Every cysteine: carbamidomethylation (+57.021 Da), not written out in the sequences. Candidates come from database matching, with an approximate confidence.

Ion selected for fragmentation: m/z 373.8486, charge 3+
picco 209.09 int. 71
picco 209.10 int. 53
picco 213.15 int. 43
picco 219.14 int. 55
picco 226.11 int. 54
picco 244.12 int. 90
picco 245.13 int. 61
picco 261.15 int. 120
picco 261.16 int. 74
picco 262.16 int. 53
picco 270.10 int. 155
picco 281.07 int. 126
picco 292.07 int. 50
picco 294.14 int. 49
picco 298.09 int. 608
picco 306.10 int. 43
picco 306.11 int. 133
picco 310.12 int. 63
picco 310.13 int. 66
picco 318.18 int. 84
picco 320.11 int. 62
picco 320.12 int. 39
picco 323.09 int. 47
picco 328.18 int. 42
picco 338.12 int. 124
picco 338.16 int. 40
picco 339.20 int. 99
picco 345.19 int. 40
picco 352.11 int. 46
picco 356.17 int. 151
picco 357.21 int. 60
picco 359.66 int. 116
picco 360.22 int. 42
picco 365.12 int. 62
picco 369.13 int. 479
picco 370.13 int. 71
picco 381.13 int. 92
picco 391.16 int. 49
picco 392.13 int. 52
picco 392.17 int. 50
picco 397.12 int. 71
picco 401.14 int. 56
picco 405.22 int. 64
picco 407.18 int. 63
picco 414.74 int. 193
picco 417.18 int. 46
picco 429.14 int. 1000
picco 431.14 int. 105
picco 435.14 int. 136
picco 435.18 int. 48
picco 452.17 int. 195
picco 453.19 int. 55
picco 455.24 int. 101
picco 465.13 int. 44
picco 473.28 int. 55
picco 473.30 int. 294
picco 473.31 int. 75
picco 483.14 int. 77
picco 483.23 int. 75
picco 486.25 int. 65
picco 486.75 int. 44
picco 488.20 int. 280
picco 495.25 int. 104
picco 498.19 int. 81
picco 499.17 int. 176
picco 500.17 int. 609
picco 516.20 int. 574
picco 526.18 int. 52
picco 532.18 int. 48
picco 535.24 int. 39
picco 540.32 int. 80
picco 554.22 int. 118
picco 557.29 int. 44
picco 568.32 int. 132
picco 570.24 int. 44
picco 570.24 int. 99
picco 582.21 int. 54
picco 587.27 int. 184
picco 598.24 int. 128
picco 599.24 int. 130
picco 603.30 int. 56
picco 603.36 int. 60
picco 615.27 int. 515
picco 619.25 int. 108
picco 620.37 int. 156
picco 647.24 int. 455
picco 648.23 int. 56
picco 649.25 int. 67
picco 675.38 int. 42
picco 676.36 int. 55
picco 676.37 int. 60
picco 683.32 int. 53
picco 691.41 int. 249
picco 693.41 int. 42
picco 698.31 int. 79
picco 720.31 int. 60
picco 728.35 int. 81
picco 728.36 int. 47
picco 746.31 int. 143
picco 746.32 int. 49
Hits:
* MCHAFVLNK (99%)
Modifications: only the fixed ones
Molecular formula: C49H78N14O12S2
Monoisotopic mass: 1118.5365 Da
Mass error: -11.2 ppm
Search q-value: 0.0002
Taxon: Candidatus Lokiarchaeum
Order not shown by the fragments: M1-C2, N8-K9
Fragment assignments: 261.15 = y_2; 473.30 = y_4; 620.37 = y_5; 691.41 = y_6; 414.74 = y_7^2; 292.07 = b_2; 429.14 = b_3; 500.17 = b_4; 647.24 = b_5; 746.31 = b_6; 244.12 = y_2-NH3; 357.21 = y_3-NH3; 486.25 = y_8-NH3^2; 401.14 = a_3; 619.25 = a_5; 318.18 = int(AFV); 356.17 = int(HAF); 455.24 = int(HAFV); 516.20 = int(CHAF)

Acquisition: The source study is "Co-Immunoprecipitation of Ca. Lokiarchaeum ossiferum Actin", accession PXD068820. The sample under study is from Candidatus Lokiarchaeum ossiferum. Mild formaldehyde crosslinking, detergent lysis, anti-Lokiactin or IgG magnetic-bead IP; on-bead LysC/trypsin digestion, C18 StageTips; nanoLC (Aurora C18, 60 min gradient) on timsTOF HT in DDA-PASEF mode; FragPipe label-free quantification. Experimental condition: material: formaldehyde-crosslinked cell lysate; treatment: IgG beads (control); extract: immunoprecipitation, on-bead digest. Proteins were subjected to digestion with trypsin. What were the spectra measured on? timsTOF HT.